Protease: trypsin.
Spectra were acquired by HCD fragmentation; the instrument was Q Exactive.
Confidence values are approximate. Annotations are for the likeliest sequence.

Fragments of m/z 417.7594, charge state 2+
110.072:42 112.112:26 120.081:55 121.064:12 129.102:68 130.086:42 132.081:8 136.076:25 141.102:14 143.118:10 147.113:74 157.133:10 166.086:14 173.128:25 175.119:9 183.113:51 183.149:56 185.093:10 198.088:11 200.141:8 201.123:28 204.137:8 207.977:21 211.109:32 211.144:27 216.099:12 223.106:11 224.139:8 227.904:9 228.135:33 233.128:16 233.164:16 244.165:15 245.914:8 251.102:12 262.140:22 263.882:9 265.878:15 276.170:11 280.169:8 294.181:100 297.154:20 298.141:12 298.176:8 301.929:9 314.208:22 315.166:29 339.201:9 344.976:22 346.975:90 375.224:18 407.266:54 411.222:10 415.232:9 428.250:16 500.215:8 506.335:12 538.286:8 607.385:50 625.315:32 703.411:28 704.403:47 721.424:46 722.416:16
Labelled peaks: 147.11 y1; 294.18 y2; 407.27 y3; 506.34 y4; 607.39 y5; 721.42 y6; 228.14 b2; 428.25 b4; 129.10 y1-H2O; 130.09 y1-NH3; 276.17 y2-H2O; 703.41 y6-H2O; 704.40 y6-NH3; 211.11 b2-NH3; 411.22 b4-NH3; 200.14 a2; 297.15 internal NTV-H2O; 314.21 internal TVI; 315.17 internal NTV; 120.08 immonium F
Top candidate: LNTVIFK, probability 99%
Calculated mass: 833.5011 Da
Precursor mass error: +3.8 ppm
Share of listed intensity explained: 48%
Backbone bonds with an ion: 6 of 6